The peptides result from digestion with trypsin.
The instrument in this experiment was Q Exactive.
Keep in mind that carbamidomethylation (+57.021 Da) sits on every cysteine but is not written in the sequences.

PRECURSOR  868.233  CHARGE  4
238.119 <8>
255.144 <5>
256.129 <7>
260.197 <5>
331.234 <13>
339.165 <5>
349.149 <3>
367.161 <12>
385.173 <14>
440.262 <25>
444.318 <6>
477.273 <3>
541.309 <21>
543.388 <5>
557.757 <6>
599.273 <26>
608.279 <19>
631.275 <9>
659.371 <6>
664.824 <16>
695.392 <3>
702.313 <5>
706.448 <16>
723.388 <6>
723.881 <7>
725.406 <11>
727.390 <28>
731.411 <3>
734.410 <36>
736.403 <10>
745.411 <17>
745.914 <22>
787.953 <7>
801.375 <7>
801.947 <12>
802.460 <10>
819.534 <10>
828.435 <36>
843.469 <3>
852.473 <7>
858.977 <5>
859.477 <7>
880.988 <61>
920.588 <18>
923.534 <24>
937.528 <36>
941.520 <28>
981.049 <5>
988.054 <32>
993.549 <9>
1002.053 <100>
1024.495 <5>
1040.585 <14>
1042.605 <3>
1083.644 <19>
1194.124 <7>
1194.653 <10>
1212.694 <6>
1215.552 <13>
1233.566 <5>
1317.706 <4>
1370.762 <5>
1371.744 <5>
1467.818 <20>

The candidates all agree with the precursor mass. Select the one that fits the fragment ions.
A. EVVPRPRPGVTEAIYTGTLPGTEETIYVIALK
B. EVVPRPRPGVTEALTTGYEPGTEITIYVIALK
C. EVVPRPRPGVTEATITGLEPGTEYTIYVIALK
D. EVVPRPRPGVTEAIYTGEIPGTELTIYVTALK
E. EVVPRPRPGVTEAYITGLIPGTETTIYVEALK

Option C. Matched ions (b and y): 9 for A, 12 for B, 20 for C, 4 for D and 4 for E.

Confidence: 99%
Peak assignments: 238.119 (int(PGT-18)) | 256.129 (int(PGT)) | 260.197 (y2) | 331.234 (y3) | 385.173 (int(EPGT)) | 444.318 (y4) | 477.273 (int(TIYV)) | 543.388 (y5) | 659.371 (b12(2+)) | 706.448 (y6) | 725.406 (y13-18(2+)) | 734.410 (y13(2+)) | 736.403 (b14-18(2+)) | 745.411 (b14(2+)) | 745.914 (b14(2+) 13C) | 801.947 (b15(2+)) | 819.534 (y7) | 843.469 (b16-18(2+)) | 852.473 (b16(2+)) | 880.988 (b17(2+)) | 920.588 (y8) | 937.528 (b18(2+)) | 993.549 (b19-17(2+)) | 1002.053 (b19(2+)) | 1083.644 (y9) | 1194.124 (b23(2+)) | 1212.694 (y10) | 1370.762 (y12) | 1371.744 (b13-17) | 1467.818 (y13)